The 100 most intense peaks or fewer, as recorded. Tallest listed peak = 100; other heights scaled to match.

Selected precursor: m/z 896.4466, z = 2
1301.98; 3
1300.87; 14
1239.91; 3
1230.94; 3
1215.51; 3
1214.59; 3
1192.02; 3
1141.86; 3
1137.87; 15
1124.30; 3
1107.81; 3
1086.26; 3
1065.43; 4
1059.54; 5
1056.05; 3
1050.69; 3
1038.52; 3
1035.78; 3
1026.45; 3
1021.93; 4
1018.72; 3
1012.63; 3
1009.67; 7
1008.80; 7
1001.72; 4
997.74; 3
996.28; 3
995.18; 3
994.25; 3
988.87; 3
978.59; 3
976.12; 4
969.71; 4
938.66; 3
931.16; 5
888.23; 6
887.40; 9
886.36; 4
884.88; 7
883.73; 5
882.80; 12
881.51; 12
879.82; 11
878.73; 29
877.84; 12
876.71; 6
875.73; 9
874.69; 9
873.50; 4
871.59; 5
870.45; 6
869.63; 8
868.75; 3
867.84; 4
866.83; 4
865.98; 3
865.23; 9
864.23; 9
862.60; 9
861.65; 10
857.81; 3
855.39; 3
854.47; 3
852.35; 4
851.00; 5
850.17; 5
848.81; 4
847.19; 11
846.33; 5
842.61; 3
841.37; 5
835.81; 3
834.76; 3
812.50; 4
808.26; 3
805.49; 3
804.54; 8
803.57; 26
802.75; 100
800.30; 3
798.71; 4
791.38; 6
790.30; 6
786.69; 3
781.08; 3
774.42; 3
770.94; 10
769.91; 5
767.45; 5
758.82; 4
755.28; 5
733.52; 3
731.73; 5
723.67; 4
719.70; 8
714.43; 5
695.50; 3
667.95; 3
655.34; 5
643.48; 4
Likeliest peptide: VPSAHYEFGANFLSPR
Confidence in the match: confident
Elemental formula: C83H118N22O23 | Matched intensity: 12% | Backbone bonds with an ion: 7 of 15 | Protein match: Mitochondrial import receptor subunit TOM40-1 (SELMODRAFT_180110, D8QNZ8) | Organism: Selaginella moellendorffii | Observed mass: 1790.879 Da | Order taken from the database: P2-A4, G9-A10, N11-R16
Marked peaks:
m/z 719.70: y12(2+)
m/z 733.52: y6
m/z 847.19: y15(2+)
m/z 861.65: y8
m/z 887.40: prec-18(2+)
m/z 1008.80: y9
m/z 1137.87: y10
m/z 1300.87: y11
m/z 1301.98: y11+i

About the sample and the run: Sample organism: Selaginella moellendorffii. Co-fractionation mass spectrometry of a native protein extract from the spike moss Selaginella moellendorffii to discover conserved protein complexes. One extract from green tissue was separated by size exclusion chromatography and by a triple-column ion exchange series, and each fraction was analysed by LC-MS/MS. Sample details: run type: fraction series; material: green tissue; extract: native protein extract, size exclusion chromatography; fraction: SEC fraction 05. The sample was digested using trypsin. MS used: Orbitrap Fusion Lumos. MS2 resolution: low (0.5 m/z tolerance).